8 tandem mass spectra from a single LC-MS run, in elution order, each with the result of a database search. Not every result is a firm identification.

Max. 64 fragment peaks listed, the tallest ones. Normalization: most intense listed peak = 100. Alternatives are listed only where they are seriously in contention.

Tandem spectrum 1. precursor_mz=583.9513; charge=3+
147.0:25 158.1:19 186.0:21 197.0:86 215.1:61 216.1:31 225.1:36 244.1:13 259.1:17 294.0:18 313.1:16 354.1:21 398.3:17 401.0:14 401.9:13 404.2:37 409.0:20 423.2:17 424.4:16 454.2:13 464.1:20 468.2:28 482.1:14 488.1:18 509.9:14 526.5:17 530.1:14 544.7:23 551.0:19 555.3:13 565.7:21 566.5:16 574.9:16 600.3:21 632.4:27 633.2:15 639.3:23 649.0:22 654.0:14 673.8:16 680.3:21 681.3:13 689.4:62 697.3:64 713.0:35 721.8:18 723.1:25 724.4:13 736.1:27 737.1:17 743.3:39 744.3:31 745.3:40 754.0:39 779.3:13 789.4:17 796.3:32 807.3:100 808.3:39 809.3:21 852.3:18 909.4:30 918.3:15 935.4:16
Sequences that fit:
1) ELENTNIKPATDEM[+15.9949]K isolated at M+1: 0.99
Identified fragments:
147.0,y1
215.1,a2
225.1,b2-H2O
294.0,y2
354.1,b3-H2O
404.2,y7++
423.2,y3
468.2,y8++ or b4-H2O
632.4,y11++
639.3,y5
689.4,y12++
754.0,y13++
807.3,y7
808.3,y7 isotope
935.4,y8

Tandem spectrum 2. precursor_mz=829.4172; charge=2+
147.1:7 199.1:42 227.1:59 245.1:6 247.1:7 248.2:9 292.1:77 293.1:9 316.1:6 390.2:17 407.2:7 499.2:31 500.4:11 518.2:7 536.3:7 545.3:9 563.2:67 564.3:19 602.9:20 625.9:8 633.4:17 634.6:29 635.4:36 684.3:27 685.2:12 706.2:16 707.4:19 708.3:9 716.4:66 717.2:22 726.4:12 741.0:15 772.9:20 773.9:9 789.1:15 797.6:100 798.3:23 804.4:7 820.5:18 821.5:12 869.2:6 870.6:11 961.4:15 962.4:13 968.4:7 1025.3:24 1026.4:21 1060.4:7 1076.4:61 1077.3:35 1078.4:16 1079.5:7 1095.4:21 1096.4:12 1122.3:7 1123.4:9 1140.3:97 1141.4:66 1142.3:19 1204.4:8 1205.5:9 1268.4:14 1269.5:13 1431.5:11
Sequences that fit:
1) ILYKN[+0.9840]GNQYPM[+15.9949]ATK: 0.98
Identified fragments:
147.1,y1
199.1,a2
227.1,b2
248.2,y2
390.2,b3
518.2,b4
563.2,y5
564.3,y5 isotope
625.9,y11-H2O++
633.4,b5
634.6,y11++
707.4,y12-H2O++
716.4,y12++
726.4,y6
772.9,y13++
804.4,b7
820.5,parent-H2O++
968.4,y8
1025.3,y9
1095.4,b9
1096.4,b9 isotope
1122.3,y10-H2O
1123.4,y10-NH3
1140.3,y10
1141.4,y10 isotope
1268.4,y11
1269.5,y11 isotope
1431.5,y12

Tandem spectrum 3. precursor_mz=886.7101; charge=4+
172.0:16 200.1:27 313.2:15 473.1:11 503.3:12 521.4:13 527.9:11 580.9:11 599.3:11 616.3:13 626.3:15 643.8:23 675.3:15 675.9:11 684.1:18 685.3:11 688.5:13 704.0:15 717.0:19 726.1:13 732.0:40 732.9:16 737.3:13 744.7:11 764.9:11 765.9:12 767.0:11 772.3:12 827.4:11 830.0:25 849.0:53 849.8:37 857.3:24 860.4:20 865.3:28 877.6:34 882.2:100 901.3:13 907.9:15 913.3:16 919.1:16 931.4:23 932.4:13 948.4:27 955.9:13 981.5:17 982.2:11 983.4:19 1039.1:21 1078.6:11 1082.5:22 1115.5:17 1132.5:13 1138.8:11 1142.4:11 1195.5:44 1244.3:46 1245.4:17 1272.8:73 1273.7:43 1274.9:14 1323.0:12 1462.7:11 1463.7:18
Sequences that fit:
1) QAIDGDTAQVGPQIGEHLHLPAVTYAEDIKVEK isolated at M+1: 0.98
Identified fragments:
172.0,a2
200.1,b2
313.2,b3
503.3,y4
599.3,y5-NH3
616.3,y5
732.0,y13++
772.3,b8
830.0,y22+++
849.0,y23+++
860.4,y7
913.3,y16++ or y8-H2O
931.4,y8
932.4,y8 isotope
948.4,y26+++
981.5,b10-H2O
1115.5,y31+++
1195.5,y10
1244.3,y22++
1272.8,y23++
1462.7,y13

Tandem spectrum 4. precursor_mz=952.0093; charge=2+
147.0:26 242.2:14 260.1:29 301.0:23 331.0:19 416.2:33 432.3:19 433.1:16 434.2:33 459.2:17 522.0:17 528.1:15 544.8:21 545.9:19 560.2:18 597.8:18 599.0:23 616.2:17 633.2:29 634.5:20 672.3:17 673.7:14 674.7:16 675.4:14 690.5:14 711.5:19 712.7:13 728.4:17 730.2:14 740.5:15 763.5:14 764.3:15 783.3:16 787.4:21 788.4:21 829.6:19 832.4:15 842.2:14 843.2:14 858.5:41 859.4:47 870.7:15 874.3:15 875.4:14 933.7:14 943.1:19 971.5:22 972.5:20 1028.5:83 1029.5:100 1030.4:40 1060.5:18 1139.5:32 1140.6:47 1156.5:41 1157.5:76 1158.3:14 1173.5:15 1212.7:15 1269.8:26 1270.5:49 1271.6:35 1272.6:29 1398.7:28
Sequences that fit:
1) FGGGDAQLQGIANLQTAIK isolated at M+1: 0.98
Identified fragments:
147.0,y1
242.2,y2-H2O
260.1,y2
301.0,b4-H2O
331.0,y3
416.2,b5-H2O
432.3,y4
434.2,b5
560.2,y5
616.2,b7-NH3
633.2,b7
728.4,b8-H2O
787.4,y7
858.5,y8
874.3,b9
971.5,y9
1028.5,y10
1156.5,y11
1269.8,y12

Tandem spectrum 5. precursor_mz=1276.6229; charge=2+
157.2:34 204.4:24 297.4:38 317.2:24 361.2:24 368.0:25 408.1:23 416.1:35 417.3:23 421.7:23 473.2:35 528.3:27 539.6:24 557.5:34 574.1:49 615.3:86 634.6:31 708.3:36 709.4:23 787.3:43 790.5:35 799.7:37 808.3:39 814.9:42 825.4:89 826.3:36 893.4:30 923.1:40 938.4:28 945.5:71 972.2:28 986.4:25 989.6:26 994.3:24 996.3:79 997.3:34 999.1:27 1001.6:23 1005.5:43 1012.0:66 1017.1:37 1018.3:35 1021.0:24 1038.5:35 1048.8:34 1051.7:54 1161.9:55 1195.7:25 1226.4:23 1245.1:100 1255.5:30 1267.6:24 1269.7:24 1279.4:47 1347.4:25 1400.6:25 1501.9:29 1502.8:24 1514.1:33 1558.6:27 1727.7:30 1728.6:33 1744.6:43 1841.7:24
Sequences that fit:
1) SHAGFDPLPAGFGYAIM[+15.9949]NDIQSVK isolated at M+1: 0.50
Identified fragments:
574.1,y5
615.3,b6
825.4,b8
826.3,b8 isotope
989.6,b19++
1501.9,y13
1502.8,y13 isotope
1558.6,y14

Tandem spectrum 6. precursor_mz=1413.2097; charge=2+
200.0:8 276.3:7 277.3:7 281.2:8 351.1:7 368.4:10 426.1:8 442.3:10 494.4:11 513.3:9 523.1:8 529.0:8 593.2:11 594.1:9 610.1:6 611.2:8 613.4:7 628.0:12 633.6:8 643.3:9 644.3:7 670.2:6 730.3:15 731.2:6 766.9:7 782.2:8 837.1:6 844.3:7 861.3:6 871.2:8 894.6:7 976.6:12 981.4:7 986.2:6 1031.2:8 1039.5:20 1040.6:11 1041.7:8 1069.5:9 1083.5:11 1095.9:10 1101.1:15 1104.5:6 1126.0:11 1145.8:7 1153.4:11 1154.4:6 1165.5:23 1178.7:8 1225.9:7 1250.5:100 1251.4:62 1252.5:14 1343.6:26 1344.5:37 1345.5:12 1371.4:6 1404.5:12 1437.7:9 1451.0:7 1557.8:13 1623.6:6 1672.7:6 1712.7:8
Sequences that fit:
1) QAIESVINGSIEM[+15.9949]SVPGGPVLSGFYEK isolated at M+1: 0.90
Identified fragments:
200.0,b2
276.3,y2
442.3,b4
529.0,b5
610.1,b6-H2O
611.2,b6-NH3
628.0,b6
643.3,y5
730.3,y6
731.2,y6 isotope
894.6,b9-H2O
976.6,y19-H2O++
981.4,b10-H2O
1039.5,y9
1040.6,y9 isotope
1153.4,y11
1154.4,y11 isotope
1250.5,y12
1251.4,y12 isotope
1371.4,b13-NH3
1404.5,parent-NH3++
1557.8,b15-NH3
1712.7,y16

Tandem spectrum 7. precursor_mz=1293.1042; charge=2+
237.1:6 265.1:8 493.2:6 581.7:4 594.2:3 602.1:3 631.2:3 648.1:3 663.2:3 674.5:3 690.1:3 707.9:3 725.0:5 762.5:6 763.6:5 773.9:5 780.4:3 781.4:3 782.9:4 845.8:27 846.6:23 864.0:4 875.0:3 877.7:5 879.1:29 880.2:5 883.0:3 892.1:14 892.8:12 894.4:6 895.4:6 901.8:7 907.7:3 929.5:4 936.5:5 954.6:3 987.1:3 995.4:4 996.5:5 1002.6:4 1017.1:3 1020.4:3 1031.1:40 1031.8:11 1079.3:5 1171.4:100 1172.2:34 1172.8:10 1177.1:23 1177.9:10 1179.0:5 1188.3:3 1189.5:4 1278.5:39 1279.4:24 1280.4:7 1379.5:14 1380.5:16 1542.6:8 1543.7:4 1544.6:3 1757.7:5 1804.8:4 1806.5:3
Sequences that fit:
1) TYIDTSVDFYTPWTNNYTNLR isolated at M+1: 0.99
Identified fragments:
237.1,a2
265.1,b2
493.2,b4
594.2,b5
663.2,b6-H2O
845.8,y13++
894.4,y7
895.4,b8
995.4,y8
1278.5,y10
1279.4,y10 isotope
1379.5,y11
1542.6,y12
1543.7,y12 isotope

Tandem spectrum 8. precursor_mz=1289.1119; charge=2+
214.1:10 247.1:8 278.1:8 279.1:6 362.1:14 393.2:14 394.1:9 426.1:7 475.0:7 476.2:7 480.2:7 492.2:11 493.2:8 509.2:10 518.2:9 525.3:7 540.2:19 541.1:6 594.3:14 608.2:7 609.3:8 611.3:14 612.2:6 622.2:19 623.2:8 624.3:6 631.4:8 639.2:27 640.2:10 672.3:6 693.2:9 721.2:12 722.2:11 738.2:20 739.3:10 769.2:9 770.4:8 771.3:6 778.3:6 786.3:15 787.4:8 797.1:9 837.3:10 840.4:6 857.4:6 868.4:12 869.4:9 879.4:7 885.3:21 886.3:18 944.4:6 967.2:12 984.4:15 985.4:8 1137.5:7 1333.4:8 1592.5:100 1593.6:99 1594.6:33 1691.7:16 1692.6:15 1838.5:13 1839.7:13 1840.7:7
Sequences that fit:
1) VNYDFVFVPNEDEETFLEEIK isolated at M+1: 0.98
Identified fragments:
214.1,b2
475.0,b4-NH3
492.2,b4
518.2,y4
611.3,a5
622.2,b5-NH3
623.2,b5-NH3 isotope
631.4,y5
639.2,b5
640.2,b5 isotope
721.2,b6-NH3
738.2,b6
739.3,b6 isotope
778.3,y6
797.1,y13++
837.3,y14-H2O++
857.4,a7
868.4,b7-NH3
879.4,y7
885.3,b7
967.2,b8-NH3
984.4,b8
985.4,b8 isotope
1137.5,y9
1592.5,y13
1593.6,y13 isotope
1691.7,y14
1692.6,y14 isotope

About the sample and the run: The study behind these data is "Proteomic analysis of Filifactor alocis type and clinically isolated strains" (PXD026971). Sample: Filifactor alocis. The sample: material: cells; medium: fastidious anaerobe agar; time: 3 days; extract: tryptic digest (PreOmics iST). The peptides come from proteins digested with trypsin. Data were collected with HCD fragmentation on Orbitrap Fusion. Fragment tolerance: 0.5 m/z.